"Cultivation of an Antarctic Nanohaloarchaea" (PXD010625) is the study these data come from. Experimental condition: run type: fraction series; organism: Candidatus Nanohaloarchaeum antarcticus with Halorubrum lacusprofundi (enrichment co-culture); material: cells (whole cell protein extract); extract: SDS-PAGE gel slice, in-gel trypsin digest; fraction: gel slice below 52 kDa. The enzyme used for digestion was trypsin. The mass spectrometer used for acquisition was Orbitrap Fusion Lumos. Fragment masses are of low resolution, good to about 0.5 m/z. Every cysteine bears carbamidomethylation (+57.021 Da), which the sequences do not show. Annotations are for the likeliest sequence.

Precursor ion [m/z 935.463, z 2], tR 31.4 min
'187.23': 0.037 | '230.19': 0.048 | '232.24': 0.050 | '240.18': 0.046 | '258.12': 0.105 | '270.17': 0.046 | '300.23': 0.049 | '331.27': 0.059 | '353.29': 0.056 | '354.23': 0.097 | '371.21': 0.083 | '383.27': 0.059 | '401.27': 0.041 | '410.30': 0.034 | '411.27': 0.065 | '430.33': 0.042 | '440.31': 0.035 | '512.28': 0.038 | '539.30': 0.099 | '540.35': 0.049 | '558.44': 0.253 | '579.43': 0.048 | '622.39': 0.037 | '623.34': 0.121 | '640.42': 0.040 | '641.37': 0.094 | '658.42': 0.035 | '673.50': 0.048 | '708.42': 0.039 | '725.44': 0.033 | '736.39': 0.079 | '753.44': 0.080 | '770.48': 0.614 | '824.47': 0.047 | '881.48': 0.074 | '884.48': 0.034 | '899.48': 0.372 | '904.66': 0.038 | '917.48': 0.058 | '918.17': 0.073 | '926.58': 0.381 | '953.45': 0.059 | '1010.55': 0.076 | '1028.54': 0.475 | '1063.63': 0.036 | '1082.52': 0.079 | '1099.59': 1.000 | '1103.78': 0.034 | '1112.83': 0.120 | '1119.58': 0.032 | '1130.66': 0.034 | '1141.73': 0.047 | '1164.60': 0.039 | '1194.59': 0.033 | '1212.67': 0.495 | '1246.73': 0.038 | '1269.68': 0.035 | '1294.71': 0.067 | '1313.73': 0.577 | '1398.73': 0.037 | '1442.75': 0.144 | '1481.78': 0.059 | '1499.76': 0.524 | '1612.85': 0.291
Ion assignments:
232.24 y2
331.27 y3
430.33 y4
558.44 y5
673.50 y6
770.48 y7
899.48 y8
1028.54 y9
1099.59 y10
1212.67 y11
1313.73 y12
1442.75 y13
1499.76 y14
1612.85 y15
258.12 b2
371.21 b3
658.42 b6
881.48 y8-H2O
1010.55 y9-H2O
1194.59 y11-H2O
1481.78 y14-H2O
240.18 b2-H2O
353.29 b3-H2O
354.23 b3-NH3
410.30 b4-H2O
411.27 b4-NH3
539.30 b5-H2O
640.42 b6-H2O
641.37 b6-NH3
824.47 b8-H2O
953.45 b9-H2O
1294.71 b12-H2O
230.19 a2
926.58 precursor-H2O++
Putative IDs: {"QELGETLAEEPDQVVGR": "near certain"}
PTMs: none; Chemical formula: C78H128N22O31; Monoisotopic mass: 1868.9116 Da; Matched intensity: 81%; Bonds covered: 14 of 16; Observed mass: 1868.911 Da; Residues the ladder does not order: Q1-E2, G16-R17